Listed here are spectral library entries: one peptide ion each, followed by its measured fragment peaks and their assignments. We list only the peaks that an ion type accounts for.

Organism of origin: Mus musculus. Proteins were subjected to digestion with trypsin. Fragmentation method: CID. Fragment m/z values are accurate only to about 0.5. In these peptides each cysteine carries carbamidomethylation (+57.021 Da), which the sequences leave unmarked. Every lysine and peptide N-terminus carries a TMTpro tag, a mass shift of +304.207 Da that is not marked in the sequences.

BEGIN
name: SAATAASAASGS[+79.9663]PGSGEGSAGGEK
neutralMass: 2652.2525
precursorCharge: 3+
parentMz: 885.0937
M/Z, INTENSITY, label
451.28, 25, y_1
548.35, 13, y_9(2+)
591.94, 10, y_10(2+)
635.34, 10, b_4
637.35, 22, y_3
668.98, 100, y_12(2+)
694.42, 61, y_4
703.47, 15, y_13-H3PO4(2+)
730.77, 18, b_15-H3PO4(2+)
752.50, 15, y_13(2+)
765.37, 26, y_5
775.32, 14, y_15-H3PO4(2+)
777.45, 25, b_6
780.89, 21, y_14(2+)
824.01, 30, b_17-H3PO4(2+)
836.43, 51, a_7
909.33, 33, y_7
931.58, 15, b_20-H3PO4(2+)
1006.43, 38, b_9
1007.33, 11, b_9 iso1
1093.62, 27, b_10
END
Match probability: 0.98

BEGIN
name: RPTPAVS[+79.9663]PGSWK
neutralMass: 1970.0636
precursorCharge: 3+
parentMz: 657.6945
M/Z, INTENSITY, label
451.38, 21, y_1
452.37, 4, y_1 iso1
461.20, 5, b_1
464.01, 11, b_6(2+)
498.45, 100, b_7-H3PO4(2+)
547.24, 8, b_7(2+) or b_8-H3PO4(2+)
575.25, 6, b_9-H3PO4(2+)
619.14, 31, b_10-H3PO4(2+) or y_2-H2O
637.27, 16, y_2
711.92, 7, b_11-H3PO4(2+)
724.36, 5, y_3
752.33, 10, b_11-NH3(2+) or b_11-H2O(2+)
781.40, 5, y_4
878.40, 30, y_5
879.47, 12, y_5 iso1
END
Match probability: 0.99

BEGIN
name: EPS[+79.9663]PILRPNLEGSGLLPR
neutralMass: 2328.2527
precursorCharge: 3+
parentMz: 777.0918
M/Z, INTENSITY, label
434.26, 25, b_1
435.30, 4, b_1 iso1
540.50, 9, b_7-H3PO4(2+)
589.02, 3, b_8-H3PO4(2+)
600.36, 25, b_3-H3PO4 or y_16(3+)
655.25, 9, y_12(2+)
698.19, 3, b_3
699.38, 11, y_7
700.44, 4, y_7 iso1
711.48, 6, y_13(2+)
816.96, 100, y_15(2+)
900.03, 74, y_16(2+)
908.29, 4, b_5
924.19, 8, b_15-H3PO4(2+)
948.73, 10, y_17(2+)
981.04, 16, b_16-H3PO4(2+)
1029.69, 8, b_16(2+)
1152.56, 7, y_11
END
Match probability: 0.98